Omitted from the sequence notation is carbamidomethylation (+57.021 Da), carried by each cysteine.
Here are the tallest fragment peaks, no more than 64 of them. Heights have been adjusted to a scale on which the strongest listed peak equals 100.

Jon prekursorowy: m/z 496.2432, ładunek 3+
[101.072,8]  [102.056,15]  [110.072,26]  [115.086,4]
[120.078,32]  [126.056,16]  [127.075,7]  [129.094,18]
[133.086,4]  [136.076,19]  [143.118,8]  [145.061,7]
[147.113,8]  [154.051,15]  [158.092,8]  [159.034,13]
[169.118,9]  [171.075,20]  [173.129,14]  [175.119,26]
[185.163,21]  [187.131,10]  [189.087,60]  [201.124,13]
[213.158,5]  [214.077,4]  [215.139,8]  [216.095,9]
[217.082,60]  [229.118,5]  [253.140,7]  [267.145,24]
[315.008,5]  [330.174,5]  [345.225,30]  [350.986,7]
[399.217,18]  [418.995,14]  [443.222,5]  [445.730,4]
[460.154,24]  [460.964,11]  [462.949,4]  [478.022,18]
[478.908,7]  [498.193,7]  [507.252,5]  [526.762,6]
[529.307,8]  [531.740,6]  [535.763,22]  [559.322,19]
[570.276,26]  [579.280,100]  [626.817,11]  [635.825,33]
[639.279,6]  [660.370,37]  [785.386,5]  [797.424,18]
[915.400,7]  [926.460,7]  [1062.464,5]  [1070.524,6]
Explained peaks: y1 = 175.119, y3 = 345.225, y5 = 559.322, y6 = 660.370, y7 = 797.424, y7++ = 399.217, y8 = 926.460, y9++ = 507.252, y10 = 1070.524, y10++ = 535.763, y11++ = 579.280, y12++ = 635.825, b2 = 217.082, y1-NH3 = 158.092, y4-NH3 = 443.222, y10-H2O++ = 526.762, y11-H2O++ = 570.276, y12-H2O++ = 626.817, a2 = 189.087, internal SG = 145.061, internal IS-CO = 173.129, internal IS = 201.124, E immonium = 102.056, H immonium = 110.072
Likeliest peptide: SEISGSEHTVDGIR
Reliability: firm
Molecular formula: C60H99N19O25
Mass error: +1.2 ppm
Cleavages seen: 10 of 13
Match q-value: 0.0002
Protein's organism: Homo sapiens
Measured neutral mass: 1485.708 Da
Order not shown by the fragments: S1-E2, V10-D11, G12-I13

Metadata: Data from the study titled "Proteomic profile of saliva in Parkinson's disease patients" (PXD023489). In terms of species, the sample is from Homo sapiens. Recorded for this sample: material: saliva. Protease: trypsin. MS instrument: Q Exactive.